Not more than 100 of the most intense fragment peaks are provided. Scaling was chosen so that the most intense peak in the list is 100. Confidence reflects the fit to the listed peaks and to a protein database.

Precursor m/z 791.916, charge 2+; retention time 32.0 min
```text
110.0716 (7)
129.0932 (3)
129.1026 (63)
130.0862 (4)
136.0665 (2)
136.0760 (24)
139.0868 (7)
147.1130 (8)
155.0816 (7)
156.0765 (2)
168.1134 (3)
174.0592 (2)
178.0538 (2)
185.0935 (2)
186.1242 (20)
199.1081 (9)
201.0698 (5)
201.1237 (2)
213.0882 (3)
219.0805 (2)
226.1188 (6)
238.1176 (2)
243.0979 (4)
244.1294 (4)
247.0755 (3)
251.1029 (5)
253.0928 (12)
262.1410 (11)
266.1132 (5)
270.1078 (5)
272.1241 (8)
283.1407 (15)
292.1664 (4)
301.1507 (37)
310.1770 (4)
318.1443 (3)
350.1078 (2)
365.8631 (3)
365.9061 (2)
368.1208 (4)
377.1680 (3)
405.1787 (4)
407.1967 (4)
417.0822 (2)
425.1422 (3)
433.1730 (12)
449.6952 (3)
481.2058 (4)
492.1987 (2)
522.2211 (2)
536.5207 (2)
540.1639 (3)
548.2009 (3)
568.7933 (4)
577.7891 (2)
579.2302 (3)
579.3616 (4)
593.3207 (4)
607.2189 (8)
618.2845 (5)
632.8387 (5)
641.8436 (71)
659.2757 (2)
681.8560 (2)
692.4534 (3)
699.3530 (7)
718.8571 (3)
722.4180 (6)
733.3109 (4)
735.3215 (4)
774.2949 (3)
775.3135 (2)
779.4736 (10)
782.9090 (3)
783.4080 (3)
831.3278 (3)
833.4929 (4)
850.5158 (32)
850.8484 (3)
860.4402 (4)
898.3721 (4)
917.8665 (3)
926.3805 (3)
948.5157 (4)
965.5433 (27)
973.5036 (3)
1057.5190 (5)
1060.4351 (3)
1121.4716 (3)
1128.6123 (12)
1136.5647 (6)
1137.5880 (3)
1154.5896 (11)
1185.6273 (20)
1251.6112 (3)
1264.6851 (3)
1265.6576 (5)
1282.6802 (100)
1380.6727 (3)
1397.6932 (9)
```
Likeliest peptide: GKDPGYDASLRLYK (99%)
PTMs: none | Monoisotopic mass: 1581.8151 Da | Matched intensity: 70% | Cleavages seen: 11 of 13 | Measured neutral mass: 1581.817 Da | Order taken from the database: G1-K2, R11-L12
Fragment ions: y11 at 1282.6802, y11^2+ at 641.8436, y1-H2O at 129.1026, b3 at 301.1507, y7 at 850.5158, y8 at 965.5433, immonium Y at 136.0760, b2 at 186.1242, y10 at 1185.6273, b3-H2O at 283.1407, int DPGY at 433.1730, y9 at 1128.6123, y6 at 779.4736, y12 at 1397.6932, y1 at 147.1130, y12^2+ at 699.3530, int PG at 155.0816, y11-H2O^2+ at 632.8387, y11-NH3 at 1265.6576, b6 at 618.2845, int DPG at 270.1078, y10^2+ at 593.3207, y2 at 310.1770, y1-NH3 at 130.0862, y7-NH3 at 833.4929, b7 at 733.3109, y8-NH3 at 948.5157, y4 at 579.3616, y2-H2O at 292.1664, int KD at 244.1294, prec-NH3^2+ at 783.4080, y5 at 692.4534, int PGY at 318.1443, y12-NH3 at 1380.6727, b13^2+ at 718.8571, b2-H2O at 168.1134, prec-H2O^2+ at 782.9090, int DP at 213.0882, int DP-CO at 185.0935, int SL at 201.1237

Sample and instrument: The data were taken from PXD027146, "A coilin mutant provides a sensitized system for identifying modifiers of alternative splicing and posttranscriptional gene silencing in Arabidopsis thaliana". Organism(s): Arabidopsis thaliana. The sample: strain: Col-0; material: seedlings; time: 2 weeks old. Protein cleavage by trypsin. Data were collected with HCD fragmentation on Q Exactive.